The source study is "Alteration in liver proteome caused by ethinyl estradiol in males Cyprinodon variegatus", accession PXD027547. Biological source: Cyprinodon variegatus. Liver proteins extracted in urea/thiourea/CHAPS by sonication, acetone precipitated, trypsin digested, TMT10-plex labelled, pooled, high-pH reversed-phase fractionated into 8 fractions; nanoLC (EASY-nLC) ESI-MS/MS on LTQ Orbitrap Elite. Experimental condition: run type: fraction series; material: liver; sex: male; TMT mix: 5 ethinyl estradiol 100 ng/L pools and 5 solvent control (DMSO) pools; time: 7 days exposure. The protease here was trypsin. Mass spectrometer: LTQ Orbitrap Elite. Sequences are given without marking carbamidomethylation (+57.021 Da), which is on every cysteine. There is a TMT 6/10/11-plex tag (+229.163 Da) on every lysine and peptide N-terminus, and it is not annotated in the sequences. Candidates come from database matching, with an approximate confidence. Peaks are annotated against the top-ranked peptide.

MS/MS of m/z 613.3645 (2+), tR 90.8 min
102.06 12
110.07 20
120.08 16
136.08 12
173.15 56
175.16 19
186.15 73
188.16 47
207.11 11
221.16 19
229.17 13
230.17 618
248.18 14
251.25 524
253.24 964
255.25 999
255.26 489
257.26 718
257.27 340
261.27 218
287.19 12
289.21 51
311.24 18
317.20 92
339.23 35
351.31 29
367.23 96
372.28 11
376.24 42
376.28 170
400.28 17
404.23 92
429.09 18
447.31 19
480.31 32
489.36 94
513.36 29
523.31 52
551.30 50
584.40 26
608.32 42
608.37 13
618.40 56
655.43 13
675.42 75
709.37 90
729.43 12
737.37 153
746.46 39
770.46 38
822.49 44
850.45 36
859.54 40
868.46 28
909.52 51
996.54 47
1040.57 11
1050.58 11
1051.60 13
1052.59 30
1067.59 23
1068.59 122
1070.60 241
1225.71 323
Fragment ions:
  376.28 y1
  489.36 y2
  618.40 y3
  675.42 y4
  822.49 y5
  909.52 y6
  317.20 b1
  404.23 b2
  551.30 b3
  608.32 b4
  737.37 b5
  850.45 b6
  289.21 a1
  376.24 a2
  523.31 a3
  709.37 a5
  1225.71 prec
  102.06 E immonium
  120.08 F immonium
  230.17 intact tag
Interpretation: SSFGELK
Estimated confidence: highly likely
Chemical formula: C50[13C]8H94N10[15N]2O16 | Precursor mass error: +2.0 ppm | Organism: Cyprinodon variegatus | Precursor neutral mass: 1224.714 Da | Specificity: one end was not made by the enzyme